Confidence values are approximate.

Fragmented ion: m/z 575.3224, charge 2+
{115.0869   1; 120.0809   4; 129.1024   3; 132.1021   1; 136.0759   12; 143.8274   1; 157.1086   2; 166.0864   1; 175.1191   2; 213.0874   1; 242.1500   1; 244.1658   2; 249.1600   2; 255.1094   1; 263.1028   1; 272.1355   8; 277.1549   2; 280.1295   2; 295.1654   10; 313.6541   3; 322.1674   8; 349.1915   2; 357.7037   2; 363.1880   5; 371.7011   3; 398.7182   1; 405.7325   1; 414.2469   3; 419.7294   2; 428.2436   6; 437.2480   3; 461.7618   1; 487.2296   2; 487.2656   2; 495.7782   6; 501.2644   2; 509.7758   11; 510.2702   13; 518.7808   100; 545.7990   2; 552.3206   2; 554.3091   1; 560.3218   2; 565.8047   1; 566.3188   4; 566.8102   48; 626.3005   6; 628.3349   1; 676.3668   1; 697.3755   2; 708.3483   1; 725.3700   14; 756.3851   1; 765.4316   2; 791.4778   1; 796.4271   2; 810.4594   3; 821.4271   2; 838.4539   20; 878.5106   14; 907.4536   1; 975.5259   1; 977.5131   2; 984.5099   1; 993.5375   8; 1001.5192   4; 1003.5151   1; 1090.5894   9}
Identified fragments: y1+ (132.1021); y2+ (295.1654); y6+ (791.4778); y7+ (878.5106); y8+ (993.5375); b2+ (272.1355); b4+ (487.2296); b5++ (322.1674); b6++ (371.7011); b7++ (428.2436); b8++ (509.7758); y2-H2O+ (277.1549); y8-H2O+ (975.5259); b2-NH3+ (255.1094); b5-NH3+ (626.3005); b5-NH3++ (313.6541); b6-NH3+ (725.3700); b6-NH3++ (363.1880); b7-NH3+ (838.4539); b7-NH3++ (419.7294); b8-NH3+ (1001.5192); b8-NH3++ (501.2644); precursor-H2O++ (566.3188); precursor-NH3++ (566.8102); imm(Y) (136.0759)
Matches:
1. RDSQRVLYI - 0.99
Chemical formula: C50H84N16O15
Cleavages seen: 8 of 8
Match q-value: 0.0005
Observed mass: 1148.630 Da

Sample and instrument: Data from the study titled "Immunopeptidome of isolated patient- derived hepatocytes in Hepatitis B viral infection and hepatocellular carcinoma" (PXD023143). Organism: Homo sapiens. Sample conditions: extract: HLA-I bound peptides (immunoprecipitation). The spectra come from peptides that were not subjected to protease digestion. The peptide ions were fragmented by HCD; the mass spectrometer was Orbitrap Fusion Lumos.